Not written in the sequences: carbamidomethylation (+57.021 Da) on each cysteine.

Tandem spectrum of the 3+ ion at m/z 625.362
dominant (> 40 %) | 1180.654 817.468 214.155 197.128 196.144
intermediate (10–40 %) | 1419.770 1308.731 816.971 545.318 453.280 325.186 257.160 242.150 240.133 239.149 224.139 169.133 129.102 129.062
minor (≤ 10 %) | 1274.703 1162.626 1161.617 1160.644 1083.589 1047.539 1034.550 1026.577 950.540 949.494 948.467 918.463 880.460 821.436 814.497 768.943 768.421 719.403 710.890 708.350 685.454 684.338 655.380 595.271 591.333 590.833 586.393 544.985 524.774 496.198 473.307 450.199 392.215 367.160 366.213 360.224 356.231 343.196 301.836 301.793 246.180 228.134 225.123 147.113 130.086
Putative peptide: QIPVQKPGPDEVLINVK [99%]
Chemical formula: C85H144N22O25
Share of listed intensity explained: 67%
From protein: alcohol dehydrogenase (SMACR_02442, A0A8S8ZTK0)
Protein's organism: Sordaria macrospora
Precursor neutral mass: 1873.064 Da
Residues the ladder does not order: Q1-I2, P3-Q5, P9-D10
Ion assignments: {"129.102": "y1-H2O", "130.086": "y1-NH3", "147.113": "y1", "169.133": "internal PV-CO", "197.128": "internal PV", "214.155": "a2", "224.139": "b2-H2O", "225.123": "b2-NH3", "228.134": "internal VQ", "242.150": "b2", "246.180": "y2", "257.160": "internal QK", "325.186": "internal PVQ", "343.196": "y3-NH3", "356.231": "internal VQK", "360.224": "y3", "367.160": "internal PGPD", "453.280": "internal PVQK", "473.307": "y4", "544.985": "y15³⁺", "586.393": "y5", "590.833": "y11²⁺", "595.271": "internal PGPDEV", "685.454": "y6", "814.497": "y7", "816.971": "y15²⁺", "1026.577": "y9", "1083.589": "y10", "1162.626": "y11-H2O", "1180.654": "y11", "1308.731": "y12", "1419.770": "y13-NH3"}

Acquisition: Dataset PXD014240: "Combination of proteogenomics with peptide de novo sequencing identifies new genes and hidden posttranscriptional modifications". The sample is from Sordaria macrospora. Experimental condition: strain: R19027 (wild type); genotype: wild type; genome: PRJNA391581; material: mycelium; time: 7 days; medium: BMM liquid medium; method: trypsin digestion, pH 8. For digestion, trypsin was used.